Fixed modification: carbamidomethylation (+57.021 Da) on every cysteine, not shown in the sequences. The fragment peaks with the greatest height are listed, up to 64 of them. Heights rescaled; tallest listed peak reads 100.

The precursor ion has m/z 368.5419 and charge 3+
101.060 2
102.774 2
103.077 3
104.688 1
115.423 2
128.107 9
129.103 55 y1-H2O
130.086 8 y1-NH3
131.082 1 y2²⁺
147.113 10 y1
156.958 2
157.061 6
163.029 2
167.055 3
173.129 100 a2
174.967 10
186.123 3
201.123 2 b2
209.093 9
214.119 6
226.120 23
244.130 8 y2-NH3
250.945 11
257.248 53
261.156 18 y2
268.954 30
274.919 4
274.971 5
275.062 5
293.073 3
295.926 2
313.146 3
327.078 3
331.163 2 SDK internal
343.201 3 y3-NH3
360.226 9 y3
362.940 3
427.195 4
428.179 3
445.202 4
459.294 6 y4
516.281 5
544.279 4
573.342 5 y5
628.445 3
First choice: SLSDKNVVNK, 99%
Mods: none
Chemical formula: C46H82N14O17
Share of listed intensity explained: 50%
From protein: P83100 family protein (HMPREF9195_00864, A0AA87NV34)
Residues: 201-210
Precursor neutral mass: 1102.604 Da
Order not fixed by the main ion series: S1-L2, S3-K5

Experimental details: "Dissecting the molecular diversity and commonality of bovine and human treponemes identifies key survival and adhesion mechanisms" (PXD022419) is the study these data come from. Digestion was done with trypsin. The measurements were made on Q Exactive.